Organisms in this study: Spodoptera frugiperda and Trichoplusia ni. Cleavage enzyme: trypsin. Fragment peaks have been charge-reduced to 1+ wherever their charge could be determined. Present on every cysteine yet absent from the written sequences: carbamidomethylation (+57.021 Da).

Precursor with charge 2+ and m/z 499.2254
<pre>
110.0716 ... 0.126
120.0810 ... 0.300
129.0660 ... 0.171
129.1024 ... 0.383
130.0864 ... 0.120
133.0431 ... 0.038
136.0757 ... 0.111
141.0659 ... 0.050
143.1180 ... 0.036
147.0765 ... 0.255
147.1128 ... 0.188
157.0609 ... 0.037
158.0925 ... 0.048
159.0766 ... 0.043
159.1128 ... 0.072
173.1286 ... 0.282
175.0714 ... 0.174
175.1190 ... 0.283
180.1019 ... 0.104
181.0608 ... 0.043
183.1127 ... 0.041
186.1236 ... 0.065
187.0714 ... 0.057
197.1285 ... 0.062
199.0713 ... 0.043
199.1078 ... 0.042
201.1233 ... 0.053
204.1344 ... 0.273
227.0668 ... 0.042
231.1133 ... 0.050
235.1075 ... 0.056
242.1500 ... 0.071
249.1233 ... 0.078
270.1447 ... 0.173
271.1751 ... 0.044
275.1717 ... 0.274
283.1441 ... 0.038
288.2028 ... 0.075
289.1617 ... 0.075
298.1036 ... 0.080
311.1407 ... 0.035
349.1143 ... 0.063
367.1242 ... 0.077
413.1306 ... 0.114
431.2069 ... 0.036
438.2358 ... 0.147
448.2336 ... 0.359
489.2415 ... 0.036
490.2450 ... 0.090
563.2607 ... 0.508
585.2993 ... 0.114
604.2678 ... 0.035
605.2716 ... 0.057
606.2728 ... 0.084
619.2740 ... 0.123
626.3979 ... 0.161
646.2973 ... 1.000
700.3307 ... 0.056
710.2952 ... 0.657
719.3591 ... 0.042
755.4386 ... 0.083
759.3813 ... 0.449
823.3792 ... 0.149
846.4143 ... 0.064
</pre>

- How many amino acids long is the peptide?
  Residue count: 8.

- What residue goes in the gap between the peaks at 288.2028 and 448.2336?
  Peak-to-peak difference 160.0308; matches cysteine (C) with carbamidomethylation, residue mass 160.0306.

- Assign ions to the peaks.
  m/z 646.2973: y5-CH4SO
m/z 710.2952: y5
m/z 563.2607: y4
m/z 759.3813: y6-CH4SO
m/z 448.2336: y3
m/z 175.1190: y1
m/z 147.0765: a2
m/z 175.0714: b2
m/z 270.1447: b3-H2O
m/z 823.3792: y6
m/z 288.2028: y2
m/z 846.4143: y7-CH4SO
m/z 158.0925: y1-NH3
m/z 271.1751: y2-NH3
m/z 133.0431: imm. C(cam)
m/z 157.0609: b2-H2O
m/z 431.2069: y3-NH3

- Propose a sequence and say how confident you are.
  SSIM[Oxidation]DCLR (very high, 99%)

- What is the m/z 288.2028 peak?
  The peak at m/z 288.2028 is y2: the last 2 residues (LR), charge 1+.

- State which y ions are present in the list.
  y1, y2, y3, y4, y5 and y6.

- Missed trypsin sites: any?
  None.